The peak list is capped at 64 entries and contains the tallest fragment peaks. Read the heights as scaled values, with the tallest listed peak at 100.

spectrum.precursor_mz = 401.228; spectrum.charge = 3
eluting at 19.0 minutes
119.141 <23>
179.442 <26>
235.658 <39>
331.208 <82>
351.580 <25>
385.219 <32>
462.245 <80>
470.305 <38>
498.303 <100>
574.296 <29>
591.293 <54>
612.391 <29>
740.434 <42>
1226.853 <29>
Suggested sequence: VREILEMGVR 99%
Mods: none; Molecular formula: C51H92N16O15S; Theoretical neutral mass: 1200.6649 Da; Intensity explained: 68%; Protein: Transaldolase (CPZ25_011185, A0A4P9C8K8); Measured neutral mass: 1200.662 Da
Labelled peaks:
119.141 <23> = unassigned
179.442 <26> = unassigned
235.658 <39> = unassigned
331.208 <82> = y3
351.580 <25> = unassigned
385.219 <32> = b3
462.245 <80> = y4
470.305 <38> = a4
498.303 <100> = b4
574.296 <29> = unassigned
591.293 <54> = y5
612.391 <29> = unassigned
740.434 <42> = b6
1226.853 <29> = unassigned

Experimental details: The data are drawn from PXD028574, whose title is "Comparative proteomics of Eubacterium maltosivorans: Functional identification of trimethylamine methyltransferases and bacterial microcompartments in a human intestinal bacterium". The biological source of the sample is Eubacterium maltosivorans. Conditions of this sample: material: cells; medium: basal medium with 2.5 g/L peptone and 2.5 g/L yeast extract; time: late exponential phase. Cleaved with trypsin. Data were collected with HCD fragmentation on Orbitrap Exploris 480.